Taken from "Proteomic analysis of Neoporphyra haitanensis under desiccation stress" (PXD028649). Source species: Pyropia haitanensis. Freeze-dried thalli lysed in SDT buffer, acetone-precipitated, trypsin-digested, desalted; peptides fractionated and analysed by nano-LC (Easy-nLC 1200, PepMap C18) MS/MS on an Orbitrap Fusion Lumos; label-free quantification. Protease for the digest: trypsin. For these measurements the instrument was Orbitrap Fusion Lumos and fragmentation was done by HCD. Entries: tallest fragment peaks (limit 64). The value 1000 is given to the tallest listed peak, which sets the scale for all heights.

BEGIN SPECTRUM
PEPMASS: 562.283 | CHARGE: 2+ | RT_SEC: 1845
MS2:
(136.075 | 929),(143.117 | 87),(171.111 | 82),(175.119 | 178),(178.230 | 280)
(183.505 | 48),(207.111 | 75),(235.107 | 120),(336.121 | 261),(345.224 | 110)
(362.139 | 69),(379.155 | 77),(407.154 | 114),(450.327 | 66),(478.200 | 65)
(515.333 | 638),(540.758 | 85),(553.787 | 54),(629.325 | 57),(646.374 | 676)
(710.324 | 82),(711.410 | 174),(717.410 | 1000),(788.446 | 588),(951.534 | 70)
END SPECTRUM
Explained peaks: 175.119 y1 +R; 345.224 y3 +AV; 515.333 y5 +GI; 646.374 y6 +M; 717.410 y7 +A; 788.446 y8 +A; 336.121 b3 +GDY; 407.154 b4 +A; 478.200 b5 +A; 207.111 internal YA-CO; 235.107 internal YA; 136.075 imm Y
Putative IDs:
1) GDYAAMGIAVR	99%
Calculated monoisotopic mass: 1122.5492 Da
Explained intensity: 79%
From protein: Uncharacterized protein (I4F81_009634, A0ACC3CBH3)
Residues: 296-306
Order not fixed by the main ion series: G1-Y3, G7-I8, A9-V10